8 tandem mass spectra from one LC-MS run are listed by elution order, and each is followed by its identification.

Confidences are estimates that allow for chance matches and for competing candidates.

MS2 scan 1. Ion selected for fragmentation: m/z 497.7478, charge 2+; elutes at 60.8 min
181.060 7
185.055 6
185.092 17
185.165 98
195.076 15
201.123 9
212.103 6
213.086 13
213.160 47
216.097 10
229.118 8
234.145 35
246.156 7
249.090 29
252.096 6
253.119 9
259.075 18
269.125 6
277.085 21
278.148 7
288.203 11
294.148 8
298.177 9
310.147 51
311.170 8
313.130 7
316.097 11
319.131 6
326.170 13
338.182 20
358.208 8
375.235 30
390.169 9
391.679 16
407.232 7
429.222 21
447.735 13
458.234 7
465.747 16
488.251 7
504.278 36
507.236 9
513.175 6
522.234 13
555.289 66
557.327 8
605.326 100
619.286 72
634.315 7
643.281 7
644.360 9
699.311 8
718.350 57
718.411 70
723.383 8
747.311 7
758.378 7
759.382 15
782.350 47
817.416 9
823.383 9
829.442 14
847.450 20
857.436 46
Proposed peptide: M(ox)ELTESIR (prob. 99%)
Elemental formula: C40H71N11O16S
Precursor error: +1.0 ppm
Species: Chlorobaculum tepidum
Annotated peaks: b2-64 (213.086); a2 (249.090); b2-18 (259.075); b2 (277.085); y2 (288.203); b3-64 (326.170); y3-17 (358.208); y3 (375.235); b3 (390.169); prec-64^2 (465.747); y4 (504.278); y5 (605.326); y6 (718.411); y7-18 (829.442); y7 (847.450)

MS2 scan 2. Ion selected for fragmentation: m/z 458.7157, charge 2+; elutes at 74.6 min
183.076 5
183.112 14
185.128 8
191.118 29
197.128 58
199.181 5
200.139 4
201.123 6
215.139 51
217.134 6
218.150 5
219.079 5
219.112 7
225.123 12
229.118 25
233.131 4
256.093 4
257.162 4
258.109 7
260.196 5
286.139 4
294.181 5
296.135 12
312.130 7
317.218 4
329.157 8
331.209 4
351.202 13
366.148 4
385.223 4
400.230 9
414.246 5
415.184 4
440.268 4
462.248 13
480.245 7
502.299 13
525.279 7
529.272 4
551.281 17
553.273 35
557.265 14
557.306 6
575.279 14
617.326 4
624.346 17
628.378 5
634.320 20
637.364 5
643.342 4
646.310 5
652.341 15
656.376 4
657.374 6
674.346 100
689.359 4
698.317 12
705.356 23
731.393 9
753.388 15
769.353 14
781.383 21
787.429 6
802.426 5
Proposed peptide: FAM(ox)AEGFK (prob. 90%)
Elemental formula: C42H61N9O12S
Precursor error: +0.9 ppm
Species: Chlorobaculum tepidum
Annotated peaks: a2 (191.118); b2 (219.112); y2 (294.181); y3 (351.202); b3 (366.148); y4 (480.245); y5 (551.281); y6-64 (634.320); y6 (698.317); y7-64 (705.356); y7 (769.353)

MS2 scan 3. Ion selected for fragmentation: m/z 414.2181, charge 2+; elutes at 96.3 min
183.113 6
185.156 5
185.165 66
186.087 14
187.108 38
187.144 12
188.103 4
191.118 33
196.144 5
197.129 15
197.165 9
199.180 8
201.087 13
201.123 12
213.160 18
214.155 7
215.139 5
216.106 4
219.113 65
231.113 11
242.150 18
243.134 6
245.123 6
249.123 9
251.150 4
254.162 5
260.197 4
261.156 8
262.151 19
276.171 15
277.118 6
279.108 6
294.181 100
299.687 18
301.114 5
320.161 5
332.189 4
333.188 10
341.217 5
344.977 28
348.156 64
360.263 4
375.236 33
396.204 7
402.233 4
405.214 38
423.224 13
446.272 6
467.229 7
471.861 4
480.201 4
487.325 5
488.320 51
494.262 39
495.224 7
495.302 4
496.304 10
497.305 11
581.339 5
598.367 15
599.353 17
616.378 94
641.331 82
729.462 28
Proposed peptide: SVFAEFK (prob. 98%)
Elemental formula: C40H58N8O11
Precursor error: -1.0 ppm
Species: Chlorobaculum tepidum
Annotated peaks: b2 (187.108); y2-18 (276.171); y2 (294.181); internal FAE (348.156); b4 (405.214); y3 (423.224); y4 (494.262); internal FAEF (495.224); y5 (641.331)
Apparently also in the isolation window: VLQILSR/2 at m/z 414.77, with b2 (213.160); y2 (262.151); b3 (341.217); y3 (375.236); y4 (488.320); y5 (616.378); y6 (729.462)

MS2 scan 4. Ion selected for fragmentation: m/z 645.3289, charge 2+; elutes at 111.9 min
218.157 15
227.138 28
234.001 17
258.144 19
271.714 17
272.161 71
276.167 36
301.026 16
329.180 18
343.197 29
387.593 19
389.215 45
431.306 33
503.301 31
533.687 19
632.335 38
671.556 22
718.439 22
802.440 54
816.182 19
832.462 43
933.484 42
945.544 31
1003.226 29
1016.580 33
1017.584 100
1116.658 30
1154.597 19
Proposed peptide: EAGVMGLAGIDTR (prob. 90%)
Elemental formula: C53H92N16O19S
Precursor error: -1.0 ppm
Species: Chlorobaculum tepidum
Annotated peaks: y2 (276.167); y6 (632.335); y8 (802.440); y9 (933.484)

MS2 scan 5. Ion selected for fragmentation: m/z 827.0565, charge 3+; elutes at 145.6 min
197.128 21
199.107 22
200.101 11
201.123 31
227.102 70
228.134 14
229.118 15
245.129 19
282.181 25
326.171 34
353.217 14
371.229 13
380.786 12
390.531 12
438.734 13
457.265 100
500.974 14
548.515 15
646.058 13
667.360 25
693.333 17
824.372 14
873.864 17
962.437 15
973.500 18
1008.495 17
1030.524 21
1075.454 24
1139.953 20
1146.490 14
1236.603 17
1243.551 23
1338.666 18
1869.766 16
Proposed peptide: GGLGDGHVMIALDPASSEFYDAEK (prob. 90%)
Elemental formula: C108H163N27O38S
Precursor error: +4.2 ppm
Species: Chlorobaculum tepidum
Annotated peaks: b3 (228.134); b8 (693.333); b9 (824.372); b11 (1008.495); y9 (1075.454); y10 (1146.490); b13 (1236.603); y11 (1243.551)

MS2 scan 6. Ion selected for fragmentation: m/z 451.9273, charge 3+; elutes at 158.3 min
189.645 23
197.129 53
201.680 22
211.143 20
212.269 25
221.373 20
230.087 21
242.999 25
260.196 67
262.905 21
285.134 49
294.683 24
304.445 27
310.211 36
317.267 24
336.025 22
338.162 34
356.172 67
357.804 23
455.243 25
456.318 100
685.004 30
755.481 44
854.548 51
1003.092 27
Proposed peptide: GSAFHVWLPVIK (prob. 90%)
Elemental formula: C67H100N16O14
Precursor error: -0.3 ppm
Species: Chlorobaculum tepidum
Annotated peaks: y2 (260.196); internal LPV (310.211); internal AFH (356.172); internal AFHV (455.243); y4 (456.318); y6 (755.481); y7 (854.548)

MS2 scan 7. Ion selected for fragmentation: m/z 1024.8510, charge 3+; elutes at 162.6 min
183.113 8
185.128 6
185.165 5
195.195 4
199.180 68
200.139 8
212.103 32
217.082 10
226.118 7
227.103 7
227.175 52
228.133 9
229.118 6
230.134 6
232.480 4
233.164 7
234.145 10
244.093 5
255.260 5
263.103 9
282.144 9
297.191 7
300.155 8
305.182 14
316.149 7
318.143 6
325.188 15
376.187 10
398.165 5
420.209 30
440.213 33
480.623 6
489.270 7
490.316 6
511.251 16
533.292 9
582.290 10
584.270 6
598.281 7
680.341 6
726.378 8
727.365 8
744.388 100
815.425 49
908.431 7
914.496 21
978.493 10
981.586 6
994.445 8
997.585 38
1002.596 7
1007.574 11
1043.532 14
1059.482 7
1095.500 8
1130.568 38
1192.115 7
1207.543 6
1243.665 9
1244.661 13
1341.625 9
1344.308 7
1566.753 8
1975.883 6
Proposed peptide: LLFDPTTYKDGSGSTFVISEVAPNIDASK (prob. 90%)
Elemental formula: C138H214N32O47
Precursor error: -0.9 ppm
Species: Chlorobaculum tepidum
Annotated peaks: a2 (199.180); internal NI-28 (200.139); internal PN (212.103); internal SE (217.082); b2 (227.175); internal NI (228.133); internal EV (229.118); y2 (234.145); internal FD (263.103); internal PTT-18 (282.144); internal PTT (300.155); y3 (305.182); internal SEV (316.149); internal PNI (325.188); internal LFD (376.187); y4 (420.209); internal PNID (440.213); b4 (489.270); internal PNIDA (511.251); y5 (533.292); internal PNIDAS (598.281); y7-18 (726.378); y7-17 (727.365); y7 (744.388); y8 (815.425); y9 (914.496); y10 (1043.532); y11 (1130.568)

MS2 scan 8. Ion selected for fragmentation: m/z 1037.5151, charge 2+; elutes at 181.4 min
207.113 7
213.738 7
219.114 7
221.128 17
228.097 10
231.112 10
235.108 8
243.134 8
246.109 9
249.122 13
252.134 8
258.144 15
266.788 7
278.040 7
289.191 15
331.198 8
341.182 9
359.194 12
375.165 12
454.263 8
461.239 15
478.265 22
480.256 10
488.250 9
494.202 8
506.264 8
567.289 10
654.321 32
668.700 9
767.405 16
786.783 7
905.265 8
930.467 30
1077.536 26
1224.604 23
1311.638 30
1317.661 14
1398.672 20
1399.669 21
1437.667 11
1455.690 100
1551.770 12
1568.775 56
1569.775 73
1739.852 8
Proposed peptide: FTSGLLGSSFFYISSFSAR (prob. 99%)
Elemental formula: C98H140N22O28
Precursor error: -2.5 ppm
Species: Chlorobaculum tepidum
Annotated peaks: internal SF-28 (207.113); a2 (221.128); internal TSG-18 (228.097); b2-18 (231.112); internal SF (235.108); internal TSG (246.109); b2 (249.122); internal SGL (258.144); internal TSGL (359.194); b4-18 (375.165); a5 (478.265); y4 (480.256); b5-18 (488.250); b5 (506.264); y5 (567.289); y6 (654.321); y7 (767.405); y8 (930.467); y9 (1077.536); y10 (1224.604); y11 (1311.638); y12 (1398.672); y12 M+1 (1399.669); y13-18 (1437.667); y13 (1455.690); y14 (1568.775); y14 M+1 (1569.775)

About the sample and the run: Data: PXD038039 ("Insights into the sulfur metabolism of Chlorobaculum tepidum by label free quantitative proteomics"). Sample: Chlorobaculum tepidum TLS. Sample details: material: whole cell lysate; time: 40 hours post incubation. Proteins were proteolysed with trypsin. Fragmentation technique: HCD.